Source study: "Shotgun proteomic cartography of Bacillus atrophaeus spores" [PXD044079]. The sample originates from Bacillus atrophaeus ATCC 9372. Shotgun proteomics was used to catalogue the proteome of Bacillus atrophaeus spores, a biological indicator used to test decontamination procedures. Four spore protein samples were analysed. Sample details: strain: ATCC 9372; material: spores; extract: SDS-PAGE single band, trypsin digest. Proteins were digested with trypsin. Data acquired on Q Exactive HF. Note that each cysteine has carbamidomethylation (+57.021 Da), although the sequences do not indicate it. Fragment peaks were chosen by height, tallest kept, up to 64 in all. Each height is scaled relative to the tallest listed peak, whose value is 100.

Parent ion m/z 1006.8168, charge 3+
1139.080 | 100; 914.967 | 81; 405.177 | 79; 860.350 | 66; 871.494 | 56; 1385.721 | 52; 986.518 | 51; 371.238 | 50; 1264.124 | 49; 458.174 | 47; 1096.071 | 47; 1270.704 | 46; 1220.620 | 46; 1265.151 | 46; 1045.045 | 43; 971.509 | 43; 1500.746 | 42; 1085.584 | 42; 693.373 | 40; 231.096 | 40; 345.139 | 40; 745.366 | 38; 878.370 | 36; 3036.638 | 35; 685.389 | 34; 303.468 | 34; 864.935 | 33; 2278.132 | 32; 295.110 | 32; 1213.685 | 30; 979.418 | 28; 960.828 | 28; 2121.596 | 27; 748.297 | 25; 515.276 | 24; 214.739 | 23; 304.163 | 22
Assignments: {"y3 +PVR": 371.24, "y6 +SVQ": 685.39, "y8 +SV": 871.49, "y9 +D": 986.52, "y10 +V": 1085.58, "y11 +K": 1213.69, "y12 +G": 1270.70, "y13 +N[Deamidated]": 1385.72, "y13^2": 693.37, "y14 +D": 1500.75, "y17^2 +TNL": 914.97, "y18^2 +I": 971.51, "y19^2 +F": 1045.05, "y21^2 +ST": 1139.08, "y22^2 +Y": 1220.62, "y23^2 +S": 1264.12, "b2 +TE": 231.10, "b3 +N": 345.14}
ID: TENM[Oxidation]SYSTFITNLDN[Deamidated]GKVDSVSVQPVR
Match confidence: 99%
Mods: oxidation on M4 and deamidation on N15
Formula: C128H204N34O48S
Calculated monoisotopic mass: 3017.4288 Da
Precursor mass error: -0.1 ppm
Explained intensity: 56%
Bond coverage: 17 of 26
Source protein: ATP-dependent zinc metalloprotease FtsH (ftsH, A0ABN3ZFS3)
Protein's organism: Bacillus atrophaeus
Precursor neutral mass: 3017.429 Da